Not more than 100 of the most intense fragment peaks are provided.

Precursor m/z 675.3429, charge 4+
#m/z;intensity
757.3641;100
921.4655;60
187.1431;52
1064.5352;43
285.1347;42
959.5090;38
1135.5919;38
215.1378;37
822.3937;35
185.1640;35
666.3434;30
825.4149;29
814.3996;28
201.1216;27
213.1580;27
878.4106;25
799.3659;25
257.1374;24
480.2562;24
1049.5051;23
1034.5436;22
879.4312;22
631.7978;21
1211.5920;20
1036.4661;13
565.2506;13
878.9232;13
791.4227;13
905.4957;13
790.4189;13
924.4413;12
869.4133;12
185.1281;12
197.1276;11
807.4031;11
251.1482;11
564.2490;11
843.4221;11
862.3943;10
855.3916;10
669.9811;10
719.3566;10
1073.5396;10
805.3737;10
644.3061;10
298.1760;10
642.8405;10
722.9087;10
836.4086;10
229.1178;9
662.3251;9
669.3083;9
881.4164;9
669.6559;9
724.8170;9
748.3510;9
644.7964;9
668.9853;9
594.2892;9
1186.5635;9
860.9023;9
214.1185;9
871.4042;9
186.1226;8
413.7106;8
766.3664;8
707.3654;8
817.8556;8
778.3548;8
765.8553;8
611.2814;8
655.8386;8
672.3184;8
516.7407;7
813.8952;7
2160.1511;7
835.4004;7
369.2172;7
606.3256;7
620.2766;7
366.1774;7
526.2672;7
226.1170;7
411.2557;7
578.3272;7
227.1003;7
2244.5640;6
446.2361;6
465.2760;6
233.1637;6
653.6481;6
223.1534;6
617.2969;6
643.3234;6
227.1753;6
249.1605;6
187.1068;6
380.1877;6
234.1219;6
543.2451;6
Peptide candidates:
1) LHTIYQSVELPETHQMLLQTC(cam)R at M+1: 0.90
PTMs: carbamidomethylation on C21 | Chemical formula: C117H189N33O36S2 | Calculated monoisotopic mass: 2696.3414 Da | Bonds covered: 12 of 21 | Organism: Homo sapiens | Stretches of unproven order: L1-H2, T3-I4, Y5-S7, P11-E12, Q19-R22
Peaks accounted for:
a2 223.1534
b2 251.1482
b7-NH3 2+ 413.7106
b4 465.2760
y8-NH3 2+ 516.7407
y4 564.2490
y4 isotope 565.2506
y10 2+ 644.3061
y12-H2O 2+ 748.3510
y12 2+ 757.3641
y6 790.4189
y6 isotope 791.4227
y13-NH3 2+ 805.3737
y13 2+ 813.8952
y13 2+ isotope 814.3996
b7-H2O 825.4149
b7 843.4221
y14-H2O 2+ 869.4133
y14 2+ 878.4106
y7 921.4655
y8 1049.5051
y9 1186.5635

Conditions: The specimen is from Homo sapiens. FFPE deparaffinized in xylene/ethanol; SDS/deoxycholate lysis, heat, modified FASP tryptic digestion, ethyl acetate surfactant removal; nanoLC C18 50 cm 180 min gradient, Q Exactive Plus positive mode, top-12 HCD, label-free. Experimental condition: material: colon mucosal biopsy (sigmoid colon); clinical group: healthy; treatment: RNAlater; time: 0 min before stabilization; method: label-free nanoLC-MS/MS, Q Exactive Plus, positive HCD. The fragmentation method was HCD.